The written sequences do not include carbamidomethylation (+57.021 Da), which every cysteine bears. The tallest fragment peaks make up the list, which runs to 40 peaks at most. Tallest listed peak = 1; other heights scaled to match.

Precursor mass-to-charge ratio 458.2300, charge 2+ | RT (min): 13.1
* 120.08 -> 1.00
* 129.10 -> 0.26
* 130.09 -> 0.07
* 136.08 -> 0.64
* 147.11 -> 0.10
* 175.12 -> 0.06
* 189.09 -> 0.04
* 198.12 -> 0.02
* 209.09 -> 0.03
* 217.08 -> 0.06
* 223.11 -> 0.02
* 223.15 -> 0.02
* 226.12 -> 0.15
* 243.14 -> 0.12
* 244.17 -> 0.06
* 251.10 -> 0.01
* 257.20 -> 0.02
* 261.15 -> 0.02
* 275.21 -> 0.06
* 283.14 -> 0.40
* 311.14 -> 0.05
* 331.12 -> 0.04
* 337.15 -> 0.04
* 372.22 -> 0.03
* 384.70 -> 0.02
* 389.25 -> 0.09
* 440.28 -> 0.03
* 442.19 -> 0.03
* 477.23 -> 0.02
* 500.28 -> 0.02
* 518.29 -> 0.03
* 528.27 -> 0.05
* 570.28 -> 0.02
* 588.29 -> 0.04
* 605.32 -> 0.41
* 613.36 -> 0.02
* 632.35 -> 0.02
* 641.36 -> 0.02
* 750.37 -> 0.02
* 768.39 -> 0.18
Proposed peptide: FYSENKK
Est. probability: 99%
Modified residues: none; Theoretical neutral mass: 914.4498 Da; Error: -4.7 ppm; Intensity explained: 86%; Bond coverage: 6 of 6; Protein match: Ribosome biogenesis protein WDR12 (Wdr12, Q9JJA4); Protein positions: 8-14; Taxon: Mus musculus
Peak identities:
* 120.08 -> 1.00 imm. F
* 129.10 -> 0.26 y1-H2O
* 130.09 -> 0.07 y1-NH3
* 136.08 -> 0.64 imm. Y
* 147.11 -> 0.10 y1
* 175.12 -> 0.06 none
* 189.09 -> 0.04 int SE-CO
* 198.12 -> 0.02 none
* 209.09 -> 0.03 none
* 217.08 -> 0.06 int SE
* 223.11 -> 0.02 int YS-CO
* 223.15 -> 0.02 none
* 226.12 -> 0.15 none
* 243.14 -> 0.12 int NK
* 244.17 -> 0.06 none
* 251.10 -> 0.01 int YS
* 257.20 -> 0.02 y2-H2O
* 261.15 -> 0.02 none
* 275.21 -> 0.06 y2
* 283.14 -> 0.40 a2
* 311.14 -> 0.05 b2
* 331.12 -> 0.04 int SEN
* 337.15 -> 0.04 none
* 372.22 -> 0.03 y3-NH3
* 384.70 -> 0.02 y6++
* 389.25 -> 0.09 y3
* 440.28 -> 0.03 none
* 442.19 -> 0.03 none
* 477.23 -> 0.02 none
* 500.28 -> 0.02 y4-H2O
* 518.29 -> 0.03 y4
* 528.27 -> 0.05 none
* 570.28 -> 0.02 none
* 588.29 -> 0.04 y5-NH3
* 605.32 -> 0.41 y5
* 613.36 -> 0.02 none
* 632.35 -> 0.02 none
* 641.36 -> 0.02 none
* 750.37 -> 0.02 y6-H2O
* 768.39 -> 0.18 y6

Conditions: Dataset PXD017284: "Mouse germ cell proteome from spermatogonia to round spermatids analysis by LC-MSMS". organism=Mus musculus. Conditions of this sample: material: male germ cells; fraction: fraction 2. Protein digestion was performed with trypsin. Data were collected with HCD fragmentation on Q Exactive HF.